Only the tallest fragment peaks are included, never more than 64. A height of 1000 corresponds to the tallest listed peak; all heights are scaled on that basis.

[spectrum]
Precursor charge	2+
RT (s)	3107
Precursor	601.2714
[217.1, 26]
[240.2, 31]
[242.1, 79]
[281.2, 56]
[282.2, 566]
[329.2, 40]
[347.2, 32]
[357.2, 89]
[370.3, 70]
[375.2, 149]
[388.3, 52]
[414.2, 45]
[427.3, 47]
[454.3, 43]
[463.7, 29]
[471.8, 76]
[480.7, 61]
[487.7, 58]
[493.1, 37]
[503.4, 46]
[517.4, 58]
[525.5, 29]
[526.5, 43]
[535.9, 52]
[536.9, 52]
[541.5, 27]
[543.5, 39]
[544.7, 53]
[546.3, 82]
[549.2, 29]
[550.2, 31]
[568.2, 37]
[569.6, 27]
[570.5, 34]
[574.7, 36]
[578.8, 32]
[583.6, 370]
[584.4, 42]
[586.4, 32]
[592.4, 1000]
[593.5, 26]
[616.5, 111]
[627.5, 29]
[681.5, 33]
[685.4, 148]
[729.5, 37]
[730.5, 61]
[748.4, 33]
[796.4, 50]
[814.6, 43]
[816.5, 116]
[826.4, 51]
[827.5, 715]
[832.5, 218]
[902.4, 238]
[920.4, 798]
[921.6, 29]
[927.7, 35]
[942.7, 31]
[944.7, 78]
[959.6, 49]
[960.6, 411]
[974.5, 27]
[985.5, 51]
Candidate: TDGTPFEGDPR[+10.0083]
Estimated probability: 99%
Modified residues: a heavy SILAC label on R11
Theoretical neutral mass: 1200.5286 Da
Precursor error: -0.3 ppm
Share of listed intensity explained: 58%
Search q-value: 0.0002
Neutral mass: 1200.528 Da
Fragment ions:
m/z 282.2: y2+
m/z 583.6: y5+
m/z 827.5: y7+
m/z 985.5: y9+
m/z 217.1: b2+
m/z 375.2: b4+
m/z 748.4: b7+
m/z 920.4: b9+
m/z 357.2: b4-H2O+
m/z 902.4: b9-H2O+
m/z 347.2: a4+
m/z 592.4: precursor-H2O++
m/z 584.4: y5+ isotope
m/z 921.6: b9+ isotope

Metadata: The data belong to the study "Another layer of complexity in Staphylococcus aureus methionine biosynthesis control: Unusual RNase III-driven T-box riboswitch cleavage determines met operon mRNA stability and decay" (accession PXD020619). Sample species: Staphylococcus aureus subsp. aureus str. Newman. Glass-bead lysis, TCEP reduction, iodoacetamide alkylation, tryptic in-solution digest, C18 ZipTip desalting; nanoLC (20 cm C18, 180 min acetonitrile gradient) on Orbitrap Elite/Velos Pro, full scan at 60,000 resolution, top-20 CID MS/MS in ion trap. The peptides come from proteins digested with trypsin. Fragmentation technique: CID. Fragment masses are of low resolution, good to about 0.5 m/z.